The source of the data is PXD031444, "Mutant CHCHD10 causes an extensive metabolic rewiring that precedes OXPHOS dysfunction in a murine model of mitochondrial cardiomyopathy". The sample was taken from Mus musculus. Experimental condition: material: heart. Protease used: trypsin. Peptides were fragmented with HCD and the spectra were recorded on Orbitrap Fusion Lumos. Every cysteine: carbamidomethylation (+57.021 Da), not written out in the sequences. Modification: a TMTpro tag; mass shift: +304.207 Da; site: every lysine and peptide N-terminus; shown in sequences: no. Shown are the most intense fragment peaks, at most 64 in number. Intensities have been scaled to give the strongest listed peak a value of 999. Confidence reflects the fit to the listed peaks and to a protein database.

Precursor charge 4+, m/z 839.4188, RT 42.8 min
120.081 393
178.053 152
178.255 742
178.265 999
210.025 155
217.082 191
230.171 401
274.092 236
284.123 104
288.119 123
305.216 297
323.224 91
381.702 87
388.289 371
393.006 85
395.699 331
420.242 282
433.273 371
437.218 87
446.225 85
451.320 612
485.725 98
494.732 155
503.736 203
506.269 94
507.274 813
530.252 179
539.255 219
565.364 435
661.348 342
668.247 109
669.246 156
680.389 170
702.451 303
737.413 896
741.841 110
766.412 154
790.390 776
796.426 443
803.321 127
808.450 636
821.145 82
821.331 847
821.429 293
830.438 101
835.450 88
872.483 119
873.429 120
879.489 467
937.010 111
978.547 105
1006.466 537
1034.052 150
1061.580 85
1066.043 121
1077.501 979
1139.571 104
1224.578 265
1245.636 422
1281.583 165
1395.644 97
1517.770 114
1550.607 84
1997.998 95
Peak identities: y1 451.320; y2 565.364; y3 680.389; y4 737.413; y5 808.450; y6 879.489; y7 978.547; y11++ 872.483; y12++ 937.010; y15++ 1066.043; b1 420.242; b2 507.274; b4 661.348; b5 790.390; b7 1006.466; b8 1077.501; b9 1224.578; b10 1281.583; b11 1395.644; y10-NH3++ 835.450; y15-CH4SO++ 1034.052; b6-H2O 873.429; int(TD) 217.082; int(PGE) 284.123; int(GET) 288.119; int(GKEM[+15.9949]) 766.412; F immonium 120.081; intact tag 305.216
Possible peptides:
  DSPGETDAFGNSEGKEM[+15.9949]VAAGDNK 99%
Molecular formula: C122[13C]21H227N31[15N]6O52S
Monoisotopic mass: 3353.6503 Da
Precursor mass error: -1.3 ppm
Intensity explained: 53%
Backbone bonds with an ion: 18 of 23
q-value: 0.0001
Protein's organism: Mus musculus
Precursor neutral mass: 3353.646 Da
Residues the ladder does not order: P3-G4, T6-D7, G14-M17